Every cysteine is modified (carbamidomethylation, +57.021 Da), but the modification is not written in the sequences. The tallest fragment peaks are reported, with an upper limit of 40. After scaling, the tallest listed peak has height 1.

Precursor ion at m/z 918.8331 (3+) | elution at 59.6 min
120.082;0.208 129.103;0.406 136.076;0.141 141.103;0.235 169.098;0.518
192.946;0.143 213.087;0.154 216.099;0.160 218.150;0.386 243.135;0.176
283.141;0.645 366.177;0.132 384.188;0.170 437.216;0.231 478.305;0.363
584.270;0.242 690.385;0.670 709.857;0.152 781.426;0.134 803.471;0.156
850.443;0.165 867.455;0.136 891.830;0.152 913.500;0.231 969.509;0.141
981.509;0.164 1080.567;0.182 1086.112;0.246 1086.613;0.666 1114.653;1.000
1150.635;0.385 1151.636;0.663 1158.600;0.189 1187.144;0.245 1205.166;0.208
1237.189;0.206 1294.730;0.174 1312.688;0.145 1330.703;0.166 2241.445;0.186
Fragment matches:
218.150  y2 +AK
478.305  y4 +FL
690.385  y6 +PD
803.471  y7 +L
1114.653  y10 +PLT
781.426  y14++
1086.112  y20++
1150.635  y21++ +E
169.098  b2 +PA
283.141  b3 +N
384.188  b4 +T
584.270  b6 +AE
867.455  b9 +GLL
981.509  b10 +N
1080.567  b11 +V
129.103  y1-H2O
366.177  b4-H2O
437.216  b5-H2O
141.103  a2
213.087  internal-PD
216.099  internal-NT
120.082  imm F
ID: PANTAEGLLNVIGM[Oxidation]DKPLTLPDFLAK [near certain]
PTMs: oxidation on M14
Molecular formula: C124H204N30O38S
Share of listed intensity explained: 63%
Organism: Homo sapiens
Precursor neutral mass: 2753.477 Da
Order not fixed by the main ion series: P1-A2, G7-L9, G13-K16, P17-T19, P21-D22, F23-L24, A25-K26

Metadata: The sample was prepared from Homo sapiens. Fragmentation method: HCD.